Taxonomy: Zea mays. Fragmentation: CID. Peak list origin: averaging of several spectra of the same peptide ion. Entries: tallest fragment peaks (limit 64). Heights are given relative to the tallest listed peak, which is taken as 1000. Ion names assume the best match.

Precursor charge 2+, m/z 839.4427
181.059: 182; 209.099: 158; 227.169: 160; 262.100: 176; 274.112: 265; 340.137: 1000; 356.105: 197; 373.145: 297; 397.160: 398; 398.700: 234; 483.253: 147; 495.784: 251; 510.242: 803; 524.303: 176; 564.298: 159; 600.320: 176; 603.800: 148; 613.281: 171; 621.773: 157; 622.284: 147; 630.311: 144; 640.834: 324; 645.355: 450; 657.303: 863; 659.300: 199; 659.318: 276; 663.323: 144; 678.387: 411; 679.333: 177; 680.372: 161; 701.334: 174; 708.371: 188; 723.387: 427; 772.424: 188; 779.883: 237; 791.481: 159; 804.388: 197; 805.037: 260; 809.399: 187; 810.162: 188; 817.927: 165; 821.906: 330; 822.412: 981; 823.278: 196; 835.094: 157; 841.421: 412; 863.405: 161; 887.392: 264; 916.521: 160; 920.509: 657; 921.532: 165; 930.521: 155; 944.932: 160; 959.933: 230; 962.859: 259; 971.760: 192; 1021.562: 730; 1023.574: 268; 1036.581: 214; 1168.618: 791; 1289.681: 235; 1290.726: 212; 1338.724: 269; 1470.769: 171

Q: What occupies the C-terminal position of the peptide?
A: Arginine [R].

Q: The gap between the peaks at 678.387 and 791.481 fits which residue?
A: They sit 113.094 apart, and that matches leucine or isoleucine (L/I) (residue mass 113.084).

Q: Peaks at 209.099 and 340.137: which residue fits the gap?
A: The residue matching the gap of 131.038 is methionine (M), residue mass 131.040.

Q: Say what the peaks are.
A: y6 678.39, y7 791.48, y8 920.51, y9 1021.56, y10 1168.62, y12 1338.72, b2 209.10, b3 340.14, b4 397.16, b5 510.24, b6 657.30, b8 887.39

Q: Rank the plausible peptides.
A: AHMGIFTELGVLYAR, confident